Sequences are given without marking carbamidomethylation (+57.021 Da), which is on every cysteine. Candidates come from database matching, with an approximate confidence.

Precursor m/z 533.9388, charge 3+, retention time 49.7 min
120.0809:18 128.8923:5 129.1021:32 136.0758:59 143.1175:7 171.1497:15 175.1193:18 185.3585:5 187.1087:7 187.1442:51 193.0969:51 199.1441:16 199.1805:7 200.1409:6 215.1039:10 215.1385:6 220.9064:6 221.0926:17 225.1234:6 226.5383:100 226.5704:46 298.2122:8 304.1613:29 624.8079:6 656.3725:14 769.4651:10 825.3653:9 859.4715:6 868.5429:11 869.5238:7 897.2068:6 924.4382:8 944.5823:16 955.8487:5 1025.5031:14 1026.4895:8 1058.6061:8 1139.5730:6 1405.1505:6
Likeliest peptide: GYLLQTVKDYDER [high, 99%]
Elemental formula: C71H110N18O24
Monoisotopic mass: 1598.7940 Da
Mass error: +0.3 ppm
Share of listed intensity explained: 32%
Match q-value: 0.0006
Protein: Aminotransferase class I/classII large domain-containing protein (FOMPIDRAFT_156336, S8FWZ3)
Location: 330-342
Precursor neutral mass: 1598.795 Da
Stretches of unproven order: G1-Y2, L3-Q5, K8-D11
Peak annotations:
120.0809 18 ?
128.8923 5 ?
129.1021 32 ?
136.0758 59 imm Y
143.1175 7 ?
171.1497 15 ?
175.1193 18 y1
185.3585 5 ?
187.1087 7 ?
187.1442 51 ?
193.0969 51 a2
199.1441 16 ?
199.1805 7 ?
200.1409 6 ?
215.1039 10 ?
215.1385 6 ?
220.9064 6 ?
221.0926 17 b2
225.1234 6 ?
226.5383 100 ?
226.5704 46 ?
298.2122 8 ?
304.1613 29 y2
624.8079 6 y10-H2O 2+
656.3725 14 ?
769.4651 10 ?
825.3653 9 y6
859.4715 6 ?
868.5429 11 ?
869.5238 7 ?
897.2068 6 ?
924.4382 8 y7
944.5823 16 ?
955.8487 5 ?
1025.5031 14 y8
1026.4895 8 ?
1058.6061 8 ?
1139.5730 6 ?
1405.1505 6 ?

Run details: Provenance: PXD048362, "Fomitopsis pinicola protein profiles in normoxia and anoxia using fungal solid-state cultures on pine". Source organism: Fomitopsis pinicola. For digestion, trypsin was used. Measured on Orbitrap Exploris 480.